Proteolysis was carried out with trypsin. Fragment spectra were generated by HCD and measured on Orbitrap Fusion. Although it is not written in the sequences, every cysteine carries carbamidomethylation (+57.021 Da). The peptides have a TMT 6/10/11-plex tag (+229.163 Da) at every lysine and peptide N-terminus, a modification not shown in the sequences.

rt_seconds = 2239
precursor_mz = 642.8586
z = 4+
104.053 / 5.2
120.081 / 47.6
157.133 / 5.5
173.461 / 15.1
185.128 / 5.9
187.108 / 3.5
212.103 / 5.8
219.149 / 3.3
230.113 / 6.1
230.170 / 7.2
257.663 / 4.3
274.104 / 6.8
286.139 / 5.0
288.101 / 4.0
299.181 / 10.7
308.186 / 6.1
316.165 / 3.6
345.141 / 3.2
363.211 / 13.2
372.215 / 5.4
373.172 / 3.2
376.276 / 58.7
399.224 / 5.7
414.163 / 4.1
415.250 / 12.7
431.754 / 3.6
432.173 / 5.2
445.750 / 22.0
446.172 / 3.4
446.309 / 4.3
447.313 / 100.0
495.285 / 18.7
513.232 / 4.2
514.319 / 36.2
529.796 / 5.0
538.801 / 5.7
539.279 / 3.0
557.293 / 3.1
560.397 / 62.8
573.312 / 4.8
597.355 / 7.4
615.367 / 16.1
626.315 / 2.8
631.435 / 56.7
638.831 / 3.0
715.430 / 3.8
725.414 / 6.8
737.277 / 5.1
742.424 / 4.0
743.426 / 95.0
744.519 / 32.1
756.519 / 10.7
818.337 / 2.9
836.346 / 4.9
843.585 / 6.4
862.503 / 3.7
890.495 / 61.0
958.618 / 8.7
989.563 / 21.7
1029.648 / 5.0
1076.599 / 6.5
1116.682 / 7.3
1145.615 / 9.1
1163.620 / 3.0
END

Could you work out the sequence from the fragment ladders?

A neutral mass of 2567.405 Da follows from the precursor at m/z 642.8586 with charge 4+.

y-ion ladder, read starting at the C-terminus, from H2O plus a proton (19.018):
y1 376.276: +357.258 = K(+229.16)
y2 447.313: +71.037 = A
y3 560.397: +113.084 = L/I
y4 631.435: +71.038 = A
y5 744.519: +113.084 = L/I
y6 843.585: +99.066 = V
y7 958.618: +115.033 = D
y8 1029.648: +71.030 = A
y9 1116.682: +87.034 = S
From the last y ion to the whole peptide (MH+): 1451.73 = a gap, left open

b ions, from the N-terminus, starting at a proton (1.007):
b2 415.250: +414.243 = a mass that would fit A + N, or G + Q, after taking off the terminal +229.16
b3 514.319: +99.069 = V
b4 615.367: +101.048 = T
b5 743.426: +128.059 = Q
b6 890.495: +147.069 = F
b7 989.563: +99.068 = V
b8 1076.599: +87.036 = S
b9 1163.620: +87.021 = S

The complement of y 1116.682 lies 289.12 from b 1163.620: a gap, left open

The steps fix <gap 414.243>VTQFVSS<gap 289.12>SADVLALAK, where a mass stands for residues that they leave open. Each L may be isoleucine.

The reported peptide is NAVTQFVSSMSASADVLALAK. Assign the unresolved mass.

The gap of 414.243 is (+229.16)-NA, calculated 414.243.
The gap of 289.12 is MSA, calculated 289.110.
Total: 2567.403 Da calculated, 2567.405 Da from the precursor.

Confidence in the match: 0.99
Peak identities: 447.313 y2 | 743.426 b5 | 560.397 y3 | 890.495 b6 | 376.276 y1 | 631.435 y4 | 120.081 F immonium | 514.319 b3 | 744.519 y5 | 989.563 b7 | 615.367 b4 | 415.250 b2 | 1145.615 b9-H2O | 958.618 y7 | 597.355 b4-H2O | 1116.682 y9 | 230.170 whole tag | 274.104 internal SAD | 725.414 b5-H2O | 1076.599 b8 | 843.585 y6 | 230.113 internal TQ | 185.128 internal LA | 212.103 internal TQ-H2O | 399.224 internal ADVL | 157.133 internal LA-CO | 104.053 M immonium | 286.139 internal ADV | 1029.648 y8 | 715.430 a5 | 862.503 a6 | 187.108 internal VS | 345.141 internal ASAD | 373.172 internal SADV | 1163.620 b9